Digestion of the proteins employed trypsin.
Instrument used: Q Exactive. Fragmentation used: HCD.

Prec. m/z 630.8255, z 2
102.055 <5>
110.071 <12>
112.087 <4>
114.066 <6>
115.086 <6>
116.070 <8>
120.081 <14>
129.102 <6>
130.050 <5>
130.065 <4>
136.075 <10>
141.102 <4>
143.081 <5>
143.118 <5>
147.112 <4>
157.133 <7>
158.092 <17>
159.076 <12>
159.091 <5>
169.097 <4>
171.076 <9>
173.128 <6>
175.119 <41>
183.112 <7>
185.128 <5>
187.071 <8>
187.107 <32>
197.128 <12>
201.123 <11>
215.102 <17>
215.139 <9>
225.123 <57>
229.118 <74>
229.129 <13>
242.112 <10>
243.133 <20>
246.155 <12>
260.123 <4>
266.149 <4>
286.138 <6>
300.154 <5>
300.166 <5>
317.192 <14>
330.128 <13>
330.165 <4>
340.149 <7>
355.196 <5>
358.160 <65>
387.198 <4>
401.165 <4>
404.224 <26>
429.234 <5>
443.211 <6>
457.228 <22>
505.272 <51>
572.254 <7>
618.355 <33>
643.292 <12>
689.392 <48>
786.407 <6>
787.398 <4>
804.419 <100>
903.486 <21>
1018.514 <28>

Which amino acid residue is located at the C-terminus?
Residue: arginine (R).

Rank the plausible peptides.
1) (ac)-SIDVDALTSAAR 99%

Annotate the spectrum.
y8+ (804.42) | internal-ID (229.12) | b3+ (358.16) | b2-H2O+ (225.12) | y5+ (505.27) | y7+ (689.39) | y1+ (175.12) | y6+ (618.36) | internal-DV-CO (187.11) | y10+ (1018.51) | y4+ (404.22) | b4+ (457.23) | y9+ (903.49) | b2+ (243.13) | internal-DV (215.10) | y1-NH3+ (158.09) | y3+ (317.19) | y2-NH3+ (229.13) | internal-DVD (330.13) | b6+ (643.29) | internal-SA (159.08) | y2+ (246.16) | internal-ID-CO (201.12) | internal-TSA-H2O (242.11) | a2+ (215.14) | internal-DA (187.07) | internal-AL-CO (157.13) | b5+ (572.25) | b3-H2O+ (340.15) | internal-IDVD (443.21) | internal-VDA (286.14) | y8-H2O+ (786.41) | internal-AA-CO (115.09) | a4+ (429.23) | a1+ (102.06) | internal-AL (185.13) | b1+ (130.05) | internal-AA (143.08) | y3-NH3+ (300.17) | internal-DAL (300.15) | internal-DVDA (401.17) | immonium R-NH3 (112.09) | internal-TSA (260.12) | y8-NH3+ (787.40) | y4-NH3+ (387.20) | a3+ (330.17)

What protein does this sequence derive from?
Cytidine deaminase (bm-cdd-1, A0A1S0QI98), residues 2 to 13.

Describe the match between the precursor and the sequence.
The deviation from the calculated m/z of 630.8251 is +0.6 ppm.

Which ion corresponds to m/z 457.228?
The ion b4+ accounts for m/z 457.228: the first 4 residues (SIDV), charge 1+.

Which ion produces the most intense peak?
m/z 804.419 is labelled y8+, which refers to the last 8 residues (DALTSAAR), charge 1+.